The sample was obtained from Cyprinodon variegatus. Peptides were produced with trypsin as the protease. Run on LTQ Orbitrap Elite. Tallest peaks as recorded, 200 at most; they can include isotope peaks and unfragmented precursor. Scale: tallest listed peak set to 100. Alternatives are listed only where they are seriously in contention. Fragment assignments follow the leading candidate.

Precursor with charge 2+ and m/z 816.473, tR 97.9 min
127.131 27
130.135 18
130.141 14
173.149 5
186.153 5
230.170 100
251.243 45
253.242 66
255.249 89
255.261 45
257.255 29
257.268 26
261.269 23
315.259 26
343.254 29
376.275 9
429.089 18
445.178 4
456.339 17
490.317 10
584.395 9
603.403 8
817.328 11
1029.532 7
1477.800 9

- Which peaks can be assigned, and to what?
  127.131 [reporter ion] | 130.135 [reporter ion] | 130.141 [reporter ion] | 230.170 [whole tag] | 315.259 [a1] | 343.254 [b1] | 376.275 [y1] | 456.339 [b2] | 490.317 [y2] | 584.395 [b3] | 603.403 [y3] | 1029.532 [b8]

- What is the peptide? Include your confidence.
  [+229.1629]-ILQESGGDINK[+229.1629]
Match probability: 99%